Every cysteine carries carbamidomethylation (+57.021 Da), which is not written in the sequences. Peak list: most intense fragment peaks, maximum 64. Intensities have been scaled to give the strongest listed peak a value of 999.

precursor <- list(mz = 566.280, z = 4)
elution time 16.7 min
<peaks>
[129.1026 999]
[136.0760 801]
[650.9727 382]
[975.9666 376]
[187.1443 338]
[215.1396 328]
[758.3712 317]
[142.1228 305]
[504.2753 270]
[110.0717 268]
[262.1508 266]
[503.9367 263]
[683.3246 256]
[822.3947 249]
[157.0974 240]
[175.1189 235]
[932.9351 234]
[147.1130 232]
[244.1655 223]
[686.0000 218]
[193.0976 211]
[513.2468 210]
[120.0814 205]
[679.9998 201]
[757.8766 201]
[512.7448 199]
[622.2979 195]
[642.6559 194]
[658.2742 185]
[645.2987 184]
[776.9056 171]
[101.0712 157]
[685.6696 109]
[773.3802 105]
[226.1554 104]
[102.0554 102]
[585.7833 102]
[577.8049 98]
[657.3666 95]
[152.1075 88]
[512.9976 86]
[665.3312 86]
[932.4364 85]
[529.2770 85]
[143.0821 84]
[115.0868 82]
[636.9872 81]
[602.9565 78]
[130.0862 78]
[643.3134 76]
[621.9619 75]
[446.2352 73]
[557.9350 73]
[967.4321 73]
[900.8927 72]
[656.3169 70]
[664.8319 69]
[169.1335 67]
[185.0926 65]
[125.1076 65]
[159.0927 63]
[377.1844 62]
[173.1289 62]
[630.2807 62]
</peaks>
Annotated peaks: y(1)+ 147.1130; y(2)+ 244.1655; y(5)+ 529.2770; y(6)+ 657.3666; y(12)++ 664.8319; y(13)++ 757.8766; y(14)++ 822.3947; y(15)+++ 602.9565; y(16)++ 932.4364; y(16)+++ 621.9619; y(17)++ 975.9666; y(17)+++ 650.9727; y(18)+++ 683.3246; y(18)++++ 512.7448; b(2)+ 215.1396; y(1)-H2O+ 129.1026; y(1)-NH3+ 130.0862; y(2)-H2O+ 226.1554; y(12)-NH3++ 656.3169; y(17)-NH3++ 967.4321; a(2)+ 187.1443; imm. Q 101.0712; imm. E 102.0554; imm. Y 136.0760; imm. W 159.0927; y(18)++++ isotope 512.9976; y(18)++++ 2nd isotope 513.2468; y(12)++ isotope 665.3312
ID: LTPSGYEWGRQNTDKGNNPK (very strong)
Elemental formula: C97H148N30O33; Matched intensity: 52%; Backbone bonds with an ion: 11 of 19; Protein: Pre-mRNA-processing-splicing factor 8 (PRPF8, Q6P2Q9); Location: 2230-2249; Species: Homo sapiens; Precursor neutral mass: 2261.091 Da; Order not fixed by the main ion series: L1-T2, G9-D14, G16-N18

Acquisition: The analysed material came from Homo sapiens. The sample: material: peripheral blood mononuclear cells; treatment: inflammatory stimulation plus dexamethasone; extract: nuclear proteins; method: Q Exactive LC-MS/MS. Digest: trypsin. Fragmentation type: HCD.